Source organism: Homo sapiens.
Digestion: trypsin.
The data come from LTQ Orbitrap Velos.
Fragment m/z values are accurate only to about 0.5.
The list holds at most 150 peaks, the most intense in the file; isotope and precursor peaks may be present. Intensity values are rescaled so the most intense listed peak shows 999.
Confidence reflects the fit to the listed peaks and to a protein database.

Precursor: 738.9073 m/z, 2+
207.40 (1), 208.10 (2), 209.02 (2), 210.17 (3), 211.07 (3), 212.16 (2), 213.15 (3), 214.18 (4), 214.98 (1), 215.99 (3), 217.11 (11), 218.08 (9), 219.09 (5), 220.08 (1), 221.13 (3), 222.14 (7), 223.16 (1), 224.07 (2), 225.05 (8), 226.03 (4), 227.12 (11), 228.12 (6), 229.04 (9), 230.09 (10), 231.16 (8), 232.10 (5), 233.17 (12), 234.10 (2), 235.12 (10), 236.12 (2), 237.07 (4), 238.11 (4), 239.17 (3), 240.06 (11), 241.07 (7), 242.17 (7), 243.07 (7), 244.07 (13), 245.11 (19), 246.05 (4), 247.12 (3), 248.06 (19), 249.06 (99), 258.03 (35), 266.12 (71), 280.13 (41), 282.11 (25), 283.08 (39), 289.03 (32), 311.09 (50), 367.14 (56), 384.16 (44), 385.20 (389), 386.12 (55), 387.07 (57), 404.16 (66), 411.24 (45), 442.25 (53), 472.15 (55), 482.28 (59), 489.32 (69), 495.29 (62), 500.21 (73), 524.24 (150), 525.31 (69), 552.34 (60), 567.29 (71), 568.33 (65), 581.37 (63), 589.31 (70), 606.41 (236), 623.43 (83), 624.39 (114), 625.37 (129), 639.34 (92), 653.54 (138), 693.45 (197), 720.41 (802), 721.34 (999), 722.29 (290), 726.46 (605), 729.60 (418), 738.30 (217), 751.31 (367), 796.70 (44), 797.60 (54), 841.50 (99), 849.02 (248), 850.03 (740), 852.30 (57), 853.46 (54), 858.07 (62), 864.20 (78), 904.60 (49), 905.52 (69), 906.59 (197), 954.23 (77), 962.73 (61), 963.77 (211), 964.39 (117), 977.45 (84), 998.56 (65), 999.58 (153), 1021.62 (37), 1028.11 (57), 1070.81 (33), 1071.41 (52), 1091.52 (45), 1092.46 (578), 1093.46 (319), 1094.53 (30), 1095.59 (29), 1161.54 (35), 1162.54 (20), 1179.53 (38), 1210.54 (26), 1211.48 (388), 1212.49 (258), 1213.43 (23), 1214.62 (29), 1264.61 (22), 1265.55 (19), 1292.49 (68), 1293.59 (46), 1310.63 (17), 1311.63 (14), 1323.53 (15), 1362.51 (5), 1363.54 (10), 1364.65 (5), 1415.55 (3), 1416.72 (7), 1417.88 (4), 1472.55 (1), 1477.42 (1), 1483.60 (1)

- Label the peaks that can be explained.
  - y3 +SLR(+10), 385.20
- y4 +D, 500.21
- y6 +LI, 726.46
- y7 +D, 841.50
- y10 +PC(cam)I, 1211.48
- y10++, 606.41
- b2 +VR(+10), 266.12
- b6, 751.31
- b8 +LI, 977.45
- b9 +D, 1092.46
- b10 +S, 1179.53
- b11 +L, 1292.49
- y2-H2O, 280.13
- y4-H2O, 482.28
- b2-NH3, 249.06
- b10-H2O, 1161.54
- a4, 495.29
- a11, 1264.61
- precursor-H2O++, 729.60
- y3 13C, 386.12
- b9 13C, 1093.46
- y10 13C, 1212.49
- b11 13C, 1293.59

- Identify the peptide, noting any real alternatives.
  VR(+10)PC(cam)IDLIDSLR(+10)
Certainty: 99%

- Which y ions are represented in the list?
  y3, y4, y6, y7 and y10.